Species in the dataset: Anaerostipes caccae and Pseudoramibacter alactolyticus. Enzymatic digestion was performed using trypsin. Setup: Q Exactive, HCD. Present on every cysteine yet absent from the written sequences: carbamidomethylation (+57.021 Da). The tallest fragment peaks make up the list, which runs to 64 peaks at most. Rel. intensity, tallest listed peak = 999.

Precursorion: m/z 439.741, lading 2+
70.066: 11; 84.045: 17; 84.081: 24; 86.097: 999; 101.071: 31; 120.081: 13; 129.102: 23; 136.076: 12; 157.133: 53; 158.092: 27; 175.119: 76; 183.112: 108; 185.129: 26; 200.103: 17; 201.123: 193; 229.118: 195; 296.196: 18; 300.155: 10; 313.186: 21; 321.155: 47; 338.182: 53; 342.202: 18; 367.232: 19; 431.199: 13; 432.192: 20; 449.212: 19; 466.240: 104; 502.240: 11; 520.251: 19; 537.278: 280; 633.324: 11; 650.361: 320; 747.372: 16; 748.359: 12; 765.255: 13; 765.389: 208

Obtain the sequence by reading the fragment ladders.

The precursor appears at m/z 439.741 with charge 2+; its neutral mass is 877.467 Da.

y ions read from the C-terminal end; the starting point is water plus a proton (19.018):
y1 175.119: +156.101 = R
y2 338.182: +163.063 = Y
y3 466.240: +128.058 = Q
y4 537.278: +71.038 = A
y5 650.361: +113.083 = L/I
y6 765.389: +115.028 = D
How far from the last y ion to MH+? 113.09 = L/I

b ladder, starting at 1.007 for a proton, read from the N-terminus:
b2 229.118: +228.111 = a gap that fits D + L/I, or E + V, or M + P (order open)
b3 342.202: +113.084 = L/I

Peptide matched to the spectrum: IDLAQYR, computed mass 877.466 Da. The mass differences alone cannot distinguish L from I.

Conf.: near certain
Labelled peaks:
84.045: immonium Q-NH3
86.097: immonium L/I
101.071: immonium Q
136.076: immonium Y
157.133: internal-LA-CO
158.092: y1-NH3
175.119: y1
185.129: internal-LA
200.103: internal-AQ
201.123: a2
229.118: b2
300.155: internal-DLA
313.186: internal-LAQ
321.155: y2-NH3
338.182: y2
342.202: b3
449.212: y3-NH3
466.240: y3
520.251: y4-NH3
537.278: y4
650.361: y5
747.372: y6-H2O
748.359: y6-NH3
765.389: y6